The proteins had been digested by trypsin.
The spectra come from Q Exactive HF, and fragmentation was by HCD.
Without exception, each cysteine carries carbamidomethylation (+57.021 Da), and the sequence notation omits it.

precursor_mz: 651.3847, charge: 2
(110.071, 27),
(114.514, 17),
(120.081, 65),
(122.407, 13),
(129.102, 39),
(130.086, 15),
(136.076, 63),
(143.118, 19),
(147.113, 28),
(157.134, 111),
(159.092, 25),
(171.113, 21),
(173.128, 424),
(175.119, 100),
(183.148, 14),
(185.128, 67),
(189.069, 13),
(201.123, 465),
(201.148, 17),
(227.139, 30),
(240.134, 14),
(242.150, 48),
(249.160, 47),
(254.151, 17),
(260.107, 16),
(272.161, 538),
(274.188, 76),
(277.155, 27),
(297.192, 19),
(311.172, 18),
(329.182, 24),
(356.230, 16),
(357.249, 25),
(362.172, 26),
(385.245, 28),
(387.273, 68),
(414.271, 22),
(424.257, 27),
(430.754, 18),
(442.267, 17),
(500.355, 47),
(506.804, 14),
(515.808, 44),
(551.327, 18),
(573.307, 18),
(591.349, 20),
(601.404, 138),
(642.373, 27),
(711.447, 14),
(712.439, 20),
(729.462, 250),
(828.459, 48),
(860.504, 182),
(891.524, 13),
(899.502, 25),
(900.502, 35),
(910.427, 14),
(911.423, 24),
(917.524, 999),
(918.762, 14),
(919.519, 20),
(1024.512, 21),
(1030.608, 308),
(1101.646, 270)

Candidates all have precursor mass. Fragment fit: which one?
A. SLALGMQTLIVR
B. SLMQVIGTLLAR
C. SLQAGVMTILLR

A, sequence SLALGMQTLIVR. Matched b and y ions stand at 18 for A, 4 for B and 5 for C.

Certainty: 99%
Marked peaks:
y1	175.119
y2	274.188
y3	387.273
y4	500.355
y5	601.404
y6	729.462
y7	860.504
y7^2	430.754
y8	917.524
y9	1030.608
y9^2	515.808
y10	1101.646
y10^2	551.327
b2	201.123
b3	272.161
b4	385.245
b5	442.267
b6	573.307
y6-H2O	711.447
y6-NH3	712.439
y6-H2O^2	356.230
y8-NH3	900.502
y9-H2O^2	506.804
b3-H2O	254.151
b5-H2O	424.257
a2	173.128
a4	357.249
a5	414.271
p-H2O^2	642.373
int(LG-CO)	143.118
int(LA-CO)	157.134
int(LG)	171.113
int(LA)	185.128
int(GM)	189.069
int(ALG)	242.150
int(MQ)	260.107